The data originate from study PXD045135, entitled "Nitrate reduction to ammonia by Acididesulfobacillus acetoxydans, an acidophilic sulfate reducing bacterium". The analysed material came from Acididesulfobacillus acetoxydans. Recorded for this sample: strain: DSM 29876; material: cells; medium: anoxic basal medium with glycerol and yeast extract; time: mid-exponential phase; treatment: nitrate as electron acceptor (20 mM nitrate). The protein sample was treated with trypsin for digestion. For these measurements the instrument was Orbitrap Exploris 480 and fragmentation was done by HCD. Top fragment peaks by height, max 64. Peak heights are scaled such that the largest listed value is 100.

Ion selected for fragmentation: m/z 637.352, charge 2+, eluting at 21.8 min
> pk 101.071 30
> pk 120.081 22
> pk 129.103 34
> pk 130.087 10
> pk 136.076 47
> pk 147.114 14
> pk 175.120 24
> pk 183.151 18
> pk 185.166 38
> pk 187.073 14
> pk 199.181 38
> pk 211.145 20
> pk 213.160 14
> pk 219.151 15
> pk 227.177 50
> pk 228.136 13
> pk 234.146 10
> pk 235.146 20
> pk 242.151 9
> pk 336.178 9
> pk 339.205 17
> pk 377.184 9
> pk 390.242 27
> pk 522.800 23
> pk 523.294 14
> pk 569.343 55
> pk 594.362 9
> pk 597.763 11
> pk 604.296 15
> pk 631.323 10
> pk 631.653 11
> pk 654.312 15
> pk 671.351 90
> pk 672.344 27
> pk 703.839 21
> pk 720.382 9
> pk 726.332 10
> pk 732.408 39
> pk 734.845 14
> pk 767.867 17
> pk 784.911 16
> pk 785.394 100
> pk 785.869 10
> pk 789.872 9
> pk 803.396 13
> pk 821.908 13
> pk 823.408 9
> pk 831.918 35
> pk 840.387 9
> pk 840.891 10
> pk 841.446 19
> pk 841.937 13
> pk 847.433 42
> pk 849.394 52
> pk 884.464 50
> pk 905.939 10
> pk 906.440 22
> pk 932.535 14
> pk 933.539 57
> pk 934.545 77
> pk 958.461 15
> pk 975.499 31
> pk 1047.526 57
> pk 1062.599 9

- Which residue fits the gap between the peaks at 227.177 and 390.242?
  The residue matching the gap of 163.065 is tyrosine (Y), residue mass 163.063.

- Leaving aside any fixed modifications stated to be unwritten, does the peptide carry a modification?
  No, none.

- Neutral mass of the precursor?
  1272.689 Da [(m/z − 1.00728) × 2].

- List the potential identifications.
  1. LLYVNPVNGER | confident

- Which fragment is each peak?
  immonium Y	136.076
y_1	175.120
a_2	199.181
b_2	227.177
y_6 2+	336.178
internal YVN	377.184
b_3	390.242
y_6	671.351
y_7	785.394
y_8	884.464
y_9	1047.526
Probably co-isolated: DALQDYPPSIR [z=2] - b_2 187.073, y_5 569.343, y_6 732.408, y_7 847.433, y_8 975.499